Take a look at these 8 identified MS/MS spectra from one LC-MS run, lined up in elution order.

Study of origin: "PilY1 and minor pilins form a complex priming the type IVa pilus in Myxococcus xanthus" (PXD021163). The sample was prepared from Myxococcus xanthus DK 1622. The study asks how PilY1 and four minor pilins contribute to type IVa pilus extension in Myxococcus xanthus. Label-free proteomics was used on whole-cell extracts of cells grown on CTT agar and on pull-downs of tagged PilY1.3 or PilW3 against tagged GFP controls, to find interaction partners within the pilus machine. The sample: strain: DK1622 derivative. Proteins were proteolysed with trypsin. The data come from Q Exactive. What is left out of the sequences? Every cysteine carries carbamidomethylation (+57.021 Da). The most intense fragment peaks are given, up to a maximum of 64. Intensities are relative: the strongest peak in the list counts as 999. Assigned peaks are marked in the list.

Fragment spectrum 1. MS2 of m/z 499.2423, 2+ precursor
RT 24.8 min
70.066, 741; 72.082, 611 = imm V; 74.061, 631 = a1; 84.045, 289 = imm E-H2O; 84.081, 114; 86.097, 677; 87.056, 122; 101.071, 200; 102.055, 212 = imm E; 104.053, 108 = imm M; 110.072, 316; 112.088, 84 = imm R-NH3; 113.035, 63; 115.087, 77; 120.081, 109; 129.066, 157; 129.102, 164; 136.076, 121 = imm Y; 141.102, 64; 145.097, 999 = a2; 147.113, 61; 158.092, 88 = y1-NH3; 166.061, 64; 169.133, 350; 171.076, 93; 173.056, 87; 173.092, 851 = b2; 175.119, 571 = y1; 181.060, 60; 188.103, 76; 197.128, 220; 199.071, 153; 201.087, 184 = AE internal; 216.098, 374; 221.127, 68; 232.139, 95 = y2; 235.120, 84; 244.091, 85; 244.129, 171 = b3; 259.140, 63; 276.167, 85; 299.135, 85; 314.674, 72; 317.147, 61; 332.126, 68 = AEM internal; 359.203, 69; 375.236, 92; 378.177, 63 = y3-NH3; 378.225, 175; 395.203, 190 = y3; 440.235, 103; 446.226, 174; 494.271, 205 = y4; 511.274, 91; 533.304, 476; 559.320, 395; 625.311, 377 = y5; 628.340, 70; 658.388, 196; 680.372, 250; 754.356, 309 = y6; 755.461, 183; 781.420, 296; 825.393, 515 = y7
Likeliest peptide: TAAEMVYGR - almost certain
PTMs: none; Share of listed intensity explained: 47%; Bond coverage: 7 of 8; Protein: dihydroneopterin aldolase (MXAN_6878, Q1CX80); Order not fixed by the main ion series: T1-A2
Another precursor seems to contribute: TNTFSAVTR (2+, m/z 498.76): 216.098: b2, 276.167: y2, 317.147: b3, 375.236: y3, 533.304: y5, 680.372: y6, 781.420: y7

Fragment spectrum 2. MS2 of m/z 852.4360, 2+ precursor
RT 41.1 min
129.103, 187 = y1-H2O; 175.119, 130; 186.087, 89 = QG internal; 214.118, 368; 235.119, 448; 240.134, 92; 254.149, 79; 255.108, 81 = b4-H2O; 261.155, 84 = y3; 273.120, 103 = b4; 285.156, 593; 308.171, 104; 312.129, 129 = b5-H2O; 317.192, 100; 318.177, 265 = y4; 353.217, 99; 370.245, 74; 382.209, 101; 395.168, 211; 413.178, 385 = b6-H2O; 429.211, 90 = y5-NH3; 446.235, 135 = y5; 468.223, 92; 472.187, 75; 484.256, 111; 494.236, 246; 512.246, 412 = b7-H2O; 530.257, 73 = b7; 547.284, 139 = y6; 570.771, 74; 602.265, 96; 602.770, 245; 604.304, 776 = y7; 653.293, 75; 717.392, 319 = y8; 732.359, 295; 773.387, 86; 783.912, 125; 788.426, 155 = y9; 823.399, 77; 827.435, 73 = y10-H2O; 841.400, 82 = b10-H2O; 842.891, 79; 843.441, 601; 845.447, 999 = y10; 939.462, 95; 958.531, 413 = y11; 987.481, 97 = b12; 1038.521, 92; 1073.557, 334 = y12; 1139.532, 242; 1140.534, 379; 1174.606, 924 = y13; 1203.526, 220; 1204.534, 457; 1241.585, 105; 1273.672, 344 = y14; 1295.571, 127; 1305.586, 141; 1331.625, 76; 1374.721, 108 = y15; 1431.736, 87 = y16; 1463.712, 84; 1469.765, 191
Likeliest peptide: GGGTGTVTDIGAIGTQGGGK - almost certain
PTMs: none; Share of listed intensity explained: 50%; Bond coverage: 14 of 19; Protein: TonB family protein (MXAN_1919, Q1DB10); Order not fixed by the main ion series: G1-T4, G18-K20

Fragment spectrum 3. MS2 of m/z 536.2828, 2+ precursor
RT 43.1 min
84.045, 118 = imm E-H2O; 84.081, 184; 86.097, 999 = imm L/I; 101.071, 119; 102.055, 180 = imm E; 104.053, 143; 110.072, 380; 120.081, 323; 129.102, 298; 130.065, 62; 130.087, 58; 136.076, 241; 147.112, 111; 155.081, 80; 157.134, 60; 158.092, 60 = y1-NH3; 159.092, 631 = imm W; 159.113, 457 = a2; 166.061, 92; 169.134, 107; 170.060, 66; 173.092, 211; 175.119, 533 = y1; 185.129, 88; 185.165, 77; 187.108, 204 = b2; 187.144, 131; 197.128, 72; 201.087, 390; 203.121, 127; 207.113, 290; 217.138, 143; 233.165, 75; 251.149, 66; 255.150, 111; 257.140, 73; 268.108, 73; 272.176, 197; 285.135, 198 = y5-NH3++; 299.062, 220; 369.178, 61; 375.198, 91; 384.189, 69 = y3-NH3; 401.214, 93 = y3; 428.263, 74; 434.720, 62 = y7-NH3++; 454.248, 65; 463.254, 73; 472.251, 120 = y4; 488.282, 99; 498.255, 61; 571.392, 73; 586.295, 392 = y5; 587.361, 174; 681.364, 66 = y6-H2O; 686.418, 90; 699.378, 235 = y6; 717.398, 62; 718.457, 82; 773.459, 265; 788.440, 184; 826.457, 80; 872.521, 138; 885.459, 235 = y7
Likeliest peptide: SVWLNAPER - almost certain
PTMs: none; Share of listed intensity explained: 42%; Bond coverage: 6 of 8; Protein: Membrane protein (MXAN_1022, Q1DDJ0); Order not fixed by the main ion series: S1-V2, P7-E8
Another precursor seems to contribute: AEVSVVLAER (2+, m/z 536.80): 201.087: b2, 375.198: y3, 488.282: y4, 686.418: y6, 872.521: y8

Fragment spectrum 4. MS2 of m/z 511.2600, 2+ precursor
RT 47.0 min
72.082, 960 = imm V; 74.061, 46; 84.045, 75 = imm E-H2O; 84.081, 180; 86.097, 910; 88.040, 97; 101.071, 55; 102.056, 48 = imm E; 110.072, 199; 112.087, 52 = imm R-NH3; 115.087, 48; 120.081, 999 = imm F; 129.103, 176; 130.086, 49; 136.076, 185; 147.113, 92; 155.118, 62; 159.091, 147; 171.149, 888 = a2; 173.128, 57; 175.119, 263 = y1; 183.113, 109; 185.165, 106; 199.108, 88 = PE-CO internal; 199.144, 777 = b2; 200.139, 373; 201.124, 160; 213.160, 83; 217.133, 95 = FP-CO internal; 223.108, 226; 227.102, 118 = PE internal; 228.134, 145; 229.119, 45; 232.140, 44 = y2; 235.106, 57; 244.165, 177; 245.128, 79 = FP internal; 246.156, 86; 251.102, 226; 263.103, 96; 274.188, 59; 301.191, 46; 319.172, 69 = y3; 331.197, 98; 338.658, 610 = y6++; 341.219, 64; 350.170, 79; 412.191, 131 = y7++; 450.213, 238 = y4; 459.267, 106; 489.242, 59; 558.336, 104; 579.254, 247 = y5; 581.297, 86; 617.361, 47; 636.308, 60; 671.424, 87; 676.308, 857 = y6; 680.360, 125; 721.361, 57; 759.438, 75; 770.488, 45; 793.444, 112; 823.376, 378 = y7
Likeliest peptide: VVFPEMSGR - almost certain
PTMs: none; Share of listed intensity explained: 56%; Bond coverage: 7 of 8; Protein: Rhs element Vgr family protein (MXAN_5573, Q1D0W1); Order not fixed by the main ion series: none
Another precursor seems to contribute: NLLVSYSPK (2+, m/z 510.79): 147.113: y1, 228.134: b2, 244.165: y2, 331.197: y3, 341.219: b3, 680.360: y6, 793.444: y7

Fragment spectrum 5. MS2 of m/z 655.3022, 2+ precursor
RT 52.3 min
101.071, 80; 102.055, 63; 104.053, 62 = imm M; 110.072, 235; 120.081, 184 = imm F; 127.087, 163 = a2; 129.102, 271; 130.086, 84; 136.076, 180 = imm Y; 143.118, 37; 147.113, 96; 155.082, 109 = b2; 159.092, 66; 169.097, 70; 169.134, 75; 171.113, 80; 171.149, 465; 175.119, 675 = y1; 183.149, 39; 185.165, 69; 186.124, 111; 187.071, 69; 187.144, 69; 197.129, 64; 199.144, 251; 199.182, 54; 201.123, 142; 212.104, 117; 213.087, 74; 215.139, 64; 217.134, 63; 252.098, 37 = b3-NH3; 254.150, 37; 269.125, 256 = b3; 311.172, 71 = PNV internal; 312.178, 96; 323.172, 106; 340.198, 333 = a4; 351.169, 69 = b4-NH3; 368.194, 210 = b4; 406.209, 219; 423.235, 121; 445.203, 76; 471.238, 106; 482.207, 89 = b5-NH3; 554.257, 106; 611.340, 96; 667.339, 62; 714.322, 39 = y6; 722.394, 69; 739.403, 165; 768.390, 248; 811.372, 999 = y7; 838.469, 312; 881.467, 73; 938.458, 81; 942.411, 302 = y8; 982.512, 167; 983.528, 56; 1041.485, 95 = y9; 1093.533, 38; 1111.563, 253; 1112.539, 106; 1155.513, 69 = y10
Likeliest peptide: GPNVMPGYFGDR - almost certain
PTMs: none; Share of listed intensity explained: 42%; Bond coverage: 6 of 11; Protein: Long-chain-fatty-acid CoA ligase (MXAN_1528, Q1DC43); Order not fixed by the main ion series: G1-P2, G7-D11

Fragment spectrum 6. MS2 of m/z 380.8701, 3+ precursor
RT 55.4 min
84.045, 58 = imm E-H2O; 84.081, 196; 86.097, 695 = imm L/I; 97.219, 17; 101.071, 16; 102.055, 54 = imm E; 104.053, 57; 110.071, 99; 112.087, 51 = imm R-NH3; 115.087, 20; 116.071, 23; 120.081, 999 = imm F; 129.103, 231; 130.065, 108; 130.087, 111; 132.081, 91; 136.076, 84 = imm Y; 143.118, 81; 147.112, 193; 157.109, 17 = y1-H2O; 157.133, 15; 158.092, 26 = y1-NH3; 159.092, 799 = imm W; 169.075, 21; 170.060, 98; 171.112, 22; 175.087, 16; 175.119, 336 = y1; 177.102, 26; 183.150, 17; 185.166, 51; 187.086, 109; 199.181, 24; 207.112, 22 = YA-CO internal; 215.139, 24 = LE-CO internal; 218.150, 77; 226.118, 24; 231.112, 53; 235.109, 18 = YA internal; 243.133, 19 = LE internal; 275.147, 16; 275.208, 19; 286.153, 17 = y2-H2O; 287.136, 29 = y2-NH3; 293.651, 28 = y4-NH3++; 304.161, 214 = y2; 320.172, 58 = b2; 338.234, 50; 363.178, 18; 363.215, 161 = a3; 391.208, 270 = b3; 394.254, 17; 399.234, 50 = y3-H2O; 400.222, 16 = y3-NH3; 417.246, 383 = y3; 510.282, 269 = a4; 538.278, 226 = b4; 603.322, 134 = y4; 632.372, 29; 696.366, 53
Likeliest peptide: RYAFWLER - almost certain
PTMs: none; Share of listed intensity explained: 72%; Bond coverage: 6 of 7; Protein: Valine--tRNA ligase (valS, Q1D3Z2); Order not fixed by the main ion series: R1-Y2

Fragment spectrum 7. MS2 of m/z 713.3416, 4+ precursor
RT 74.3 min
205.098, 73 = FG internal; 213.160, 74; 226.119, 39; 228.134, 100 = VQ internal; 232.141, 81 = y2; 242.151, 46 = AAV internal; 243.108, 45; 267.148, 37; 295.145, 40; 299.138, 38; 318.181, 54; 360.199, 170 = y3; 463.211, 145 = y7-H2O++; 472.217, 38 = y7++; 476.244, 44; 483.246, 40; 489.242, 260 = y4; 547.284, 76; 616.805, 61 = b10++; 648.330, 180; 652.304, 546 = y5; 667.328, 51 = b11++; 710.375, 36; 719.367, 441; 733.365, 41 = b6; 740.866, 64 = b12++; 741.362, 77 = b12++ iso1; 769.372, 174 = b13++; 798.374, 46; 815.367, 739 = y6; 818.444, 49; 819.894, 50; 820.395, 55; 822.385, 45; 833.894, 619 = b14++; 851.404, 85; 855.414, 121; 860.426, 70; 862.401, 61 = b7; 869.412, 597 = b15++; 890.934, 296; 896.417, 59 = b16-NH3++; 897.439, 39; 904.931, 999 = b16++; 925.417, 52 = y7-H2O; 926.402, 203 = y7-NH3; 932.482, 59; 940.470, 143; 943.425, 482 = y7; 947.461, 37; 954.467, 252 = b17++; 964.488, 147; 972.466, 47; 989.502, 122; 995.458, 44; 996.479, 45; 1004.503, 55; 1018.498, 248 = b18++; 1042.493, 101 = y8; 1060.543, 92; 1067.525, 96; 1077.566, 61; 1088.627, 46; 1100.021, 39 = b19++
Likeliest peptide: RFNSVEEVRDTFGEAAVQYYEQGR - almost certain
PTMs: none; Share of listed intensity explained: 68%; Bond coverage: 15 of 23; Protein: TonB-dependent receptor (MXAN_4746, Q1D365); Order not fixed by the main ion series: R1-E6, V8-D10, G23-R24
Another precursor seems to contribute: KNFQGFELIAGNVATAEATR (3+, m/z 713.04): 476.244: y4, 547.284: y5, 648.330: y6, 719.367: y7, 851.404: b7, 932.482: y9, 964.488: b8, 989.502: y10, 1060.543: y11, 1077.566: b9

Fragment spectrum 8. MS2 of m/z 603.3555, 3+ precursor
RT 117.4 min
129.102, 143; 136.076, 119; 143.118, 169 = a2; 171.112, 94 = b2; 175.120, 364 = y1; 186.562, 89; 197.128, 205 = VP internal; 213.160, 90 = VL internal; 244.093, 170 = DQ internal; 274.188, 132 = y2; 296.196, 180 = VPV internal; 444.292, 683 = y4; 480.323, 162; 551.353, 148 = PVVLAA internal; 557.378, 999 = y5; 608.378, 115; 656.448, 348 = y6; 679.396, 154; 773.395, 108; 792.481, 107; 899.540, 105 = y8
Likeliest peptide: AVPVVLAAGMDQVLGIVR - highly likely
PTMs: none; Share of listed intensity explained: 79%; Bond coverage: 7 of 17; Protein: PIG-L family deacetylase (MXAN_6192, Q1CZ50); Order not fixed by the main ion series: A1-V2, P3-M10, D11-Q12, G15-I16